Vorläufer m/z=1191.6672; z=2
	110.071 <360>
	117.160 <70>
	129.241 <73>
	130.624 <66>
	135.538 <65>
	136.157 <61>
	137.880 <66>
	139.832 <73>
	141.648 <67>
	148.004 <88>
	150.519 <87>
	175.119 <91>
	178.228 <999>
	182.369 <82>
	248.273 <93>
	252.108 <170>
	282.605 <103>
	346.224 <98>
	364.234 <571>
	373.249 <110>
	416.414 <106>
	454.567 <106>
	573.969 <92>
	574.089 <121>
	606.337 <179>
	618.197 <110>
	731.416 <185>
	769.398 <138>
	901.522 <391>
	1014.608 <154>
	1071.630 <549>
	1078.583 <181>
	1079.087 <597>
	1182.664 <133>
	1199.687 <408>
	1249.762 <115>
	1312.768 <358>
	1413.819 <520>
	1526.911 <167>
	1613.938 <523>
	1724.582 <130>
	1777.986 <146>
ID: ILHNGAYSLTLQGLGISWLGLR (99%)
PTMs: none
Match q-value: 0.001
Precursor neutral mass: 2381.320 Da
Order not fixed by the main ion series: N4-A6, G15-I16, S17-L21
Matched peaks: y_1 = 175.119, y_6 = 731.416, y_8 = 901.522, y_9 = 1014.608, y_10 = 1071.630, y_11 = 1199.687, y_12 = 1312.768, y_13 = 1413.819, y_14 = 1526.911, y_15 = 1613.938, y_20(2+) = 1078.583, b_3 = 364.234, b_6 = 606.337, b_7 = 769.398, b_3-H2O = 346.224, parent-H2O(2+) = 1182.664, internal HN = 252.108, Imm-H = 110.071

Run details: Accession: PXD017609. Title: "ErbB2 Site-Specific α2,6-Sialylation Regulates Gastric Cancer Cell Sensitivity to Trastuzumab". The sample was prepared from Homo sapiens. Experimental condition: material: ErbB2 immunoprecipitate, gel band. Digestion: trypsin. Acquisition: HCD on Orbitrap Fusion.